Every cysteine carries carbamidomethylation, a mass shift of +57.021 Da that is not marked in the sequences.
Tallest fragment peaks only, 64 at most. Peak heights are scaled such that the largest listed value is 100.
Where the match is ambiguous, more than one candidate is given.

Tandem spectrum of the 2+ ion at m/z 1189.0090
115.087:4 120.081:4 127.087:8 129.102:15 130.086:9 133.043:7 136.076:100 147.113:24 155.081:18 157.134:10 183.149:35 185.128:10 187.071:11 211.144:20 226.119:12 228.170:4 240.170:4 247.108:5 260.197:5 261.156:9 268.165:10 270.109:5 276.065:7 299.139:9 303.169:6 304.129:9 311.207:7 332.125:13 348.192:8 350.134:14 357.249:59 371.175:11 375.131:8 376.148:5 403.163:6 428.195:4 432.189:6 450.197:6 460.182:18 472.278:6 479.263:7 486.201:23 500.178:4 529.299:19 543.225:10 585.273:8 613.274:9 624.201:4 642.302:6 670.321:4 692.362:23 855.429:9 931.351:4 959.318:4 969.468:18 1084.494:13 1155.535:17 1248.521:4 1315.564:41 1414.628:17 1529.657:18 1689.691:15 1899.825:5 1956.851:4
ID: EGYAGPLCDVCADNYYGDPIK (confidence 99%)
Formula: C103H149N25O36S2; Calculated mass: 2376.0038 Da; Error: -0.2 ppm; Intensity explained: 81%; Backbone bonds with an ion: 18 of 20; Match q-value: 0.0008; Precursor neutral mass: 2376.003 Da; Residues whose order the peaks leave open: E1-G2, P6-L7
Matched peaks: int(GP-CO) 127.09 | y1-H2O 129.10 | y1-NH3 130.09 | imm. C(cam) 133.04 | imm. Y 136.08 | y1 147.11 | int(GP) 155.08 | int(PL-CO) 183.15 | b2 187.07 | int(PL) 211.14 | int(AGP) 226.12 | y2 260.20 | int(GPL) 268.17 | int(GDP) 270.11 | int(CD) 276.07 | b3-H2O 332.13 | b3 350.13 | y3 357.25 | int(PLC) 371.18 | int(CDV) 375.13 | b4-H2O 403.16 | int(GPLC) 428.20 | b5-H2O 460.18 | y4 472.28 | int(PLCD) 486.20 | y5 529.30 | int(PLCDV) 585.27 | b7-H2O 670.32 | y6 692.36 | y7 855.43 | y8 969.47 | y9 1084.49 | y10 1155.54 | y11 1315.56 | y12 1414.63 | y13 1529.66 | y14 1689.69 | y16 1899.83 | y17 1956.85

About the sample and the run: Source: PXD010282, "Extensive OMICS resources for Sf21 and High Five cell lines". Organisms in this study: Spodoptera frugiperda and Trichoplusia ni. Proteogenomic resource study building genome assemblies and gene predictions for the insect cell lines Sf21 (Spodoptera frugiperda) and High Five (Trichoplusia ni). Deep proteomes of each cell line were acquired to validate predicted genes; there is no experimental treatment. Experimental condition: strain: Sf21; material: cells; extract: tryptic peptides, high pH reversed-phase prefractionated; method: MaxQuant Andromeda peak list, HCD FTMS. The proteins were cleaved with trypsin. Fragment peaks have been charge-reduced to 1+ wherever their charge could be determined.